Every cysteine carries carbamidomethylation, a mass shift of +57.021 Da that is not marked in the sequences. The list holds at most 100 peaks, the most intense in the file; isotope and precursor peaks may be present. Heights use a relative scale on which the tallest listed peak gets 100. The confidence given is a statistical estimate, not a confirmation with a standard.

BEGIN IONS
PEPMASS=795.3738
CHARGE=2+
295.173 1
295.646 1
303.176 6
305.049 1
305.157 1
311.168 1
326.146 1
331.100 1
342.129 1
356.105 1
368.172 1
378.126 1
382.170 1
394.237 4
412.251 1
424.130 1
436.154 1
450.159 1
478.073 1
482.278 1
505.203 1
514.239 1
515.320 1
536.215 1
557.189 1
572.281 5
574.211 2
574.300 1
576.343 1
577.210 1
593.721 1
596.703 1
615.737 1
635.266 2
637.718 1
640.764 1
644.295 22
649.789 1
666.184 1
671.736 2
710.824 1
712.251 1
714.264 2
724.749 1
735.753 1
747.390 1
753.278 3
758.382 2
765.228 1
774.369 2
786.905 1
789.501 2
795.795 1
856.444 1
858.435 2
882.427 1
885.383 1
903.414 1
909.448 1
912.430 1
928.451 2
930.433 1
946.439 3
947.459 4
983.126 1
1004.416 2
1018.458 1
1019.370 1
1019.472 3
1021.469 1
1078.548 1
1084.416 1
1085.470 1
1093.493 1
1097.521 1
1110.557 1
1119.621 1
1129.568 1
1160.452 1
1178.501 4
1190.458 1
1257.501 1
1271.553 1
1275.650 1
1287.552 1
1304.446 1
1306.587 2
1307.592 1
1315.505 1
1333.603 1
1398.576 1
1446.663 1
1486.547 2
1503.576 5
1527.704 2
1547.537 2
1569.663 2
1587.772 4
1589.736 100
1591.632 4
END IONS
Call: (+26)-VGTKCCTLPEDQR
Estimated confidence: 70%
Alternative assignments: none
Measured neutral mass: 1588.733 Da
Peak assignments:
303.176 → y2 +QR
644.295 → y5 +PED
858.435 → y7 +TL
1018.458 → y8 +C
1178.501 → y9 +C
1306.587 → y10 +K
412.251 → b4
572.281 → b5 +C
946.439 → b8 +CTL
1287.552 → b11 +PED
1446.663 → y12-18
394.237 → b4-18
928.451 → b8-18
1398.576 → b12-17
1589.736 → prec
342.129 → int PED
1307.592 → y10 M+1

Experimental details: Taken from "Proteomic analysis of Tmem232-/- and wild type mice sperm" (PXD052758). The analysed material came from Mus musculus. Conditions of this sample: material: sperm from caudal epididymis; time: 8 weeks old; multiplexed genotypes: Tmem232 knockout and wild type. Digestion enzyme: trypsin. Spectra were acquired on timsTOF Pro. These are deconvoluted peaks, so an ion of higher charge, the precursor included, can appear at its 1+ m/z.